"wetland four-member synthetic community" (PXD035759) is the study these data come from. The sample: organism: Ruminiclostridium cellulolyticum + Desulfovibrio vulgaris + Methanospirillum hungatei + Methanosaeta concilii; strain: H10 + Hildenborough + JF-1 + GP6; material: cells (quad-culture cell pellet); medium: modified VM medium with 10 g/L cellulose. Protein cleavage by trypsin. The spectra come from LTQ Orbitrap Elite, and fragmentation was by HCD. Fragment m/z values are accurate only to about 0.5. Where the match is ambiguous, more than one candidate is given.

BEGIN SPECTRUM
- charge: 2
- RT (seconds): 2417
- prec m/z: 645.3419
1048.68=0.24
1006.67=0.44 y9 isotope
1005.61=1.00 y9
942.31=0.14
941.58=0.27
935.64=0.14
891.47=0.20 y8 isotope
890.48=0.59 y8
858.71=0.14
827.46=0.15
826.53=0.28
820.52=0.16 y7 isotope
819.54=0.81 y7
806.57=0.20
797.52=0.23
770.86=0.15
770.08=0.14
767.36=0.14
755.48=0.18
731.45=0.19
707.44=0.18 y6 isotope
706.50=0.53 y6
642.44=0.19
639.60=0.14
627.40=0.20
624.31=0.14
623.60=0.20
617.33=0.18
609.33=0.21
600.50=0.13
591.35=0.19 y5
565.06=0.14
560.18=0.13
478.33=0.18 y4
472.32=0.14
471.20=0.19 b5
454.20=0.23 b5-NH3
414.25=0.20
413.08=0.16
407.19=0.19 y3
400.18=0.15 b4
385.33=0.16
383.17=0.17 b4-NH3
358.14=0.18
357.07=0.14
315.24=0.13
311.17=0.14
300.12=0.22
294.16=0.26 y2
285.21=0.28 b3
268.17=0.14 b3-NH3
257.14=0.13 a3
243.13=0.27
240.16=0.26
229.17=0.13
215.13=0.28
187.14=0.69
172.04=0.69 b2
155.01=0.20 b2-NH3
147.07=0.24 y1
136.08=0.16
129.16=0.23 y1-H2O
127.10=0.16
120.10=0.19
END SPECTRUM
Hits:
- GNIDAIDLALM[Oxidation]K [99%]
Mods: oxidation on M11
Theoretical neutral mass: 1288.6697 Da
Precursor error: -0.3 ppm
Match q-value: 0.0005
Organism: Ruminiclostridium cellulolyticum
Measured neutral mass: 1288.669 Da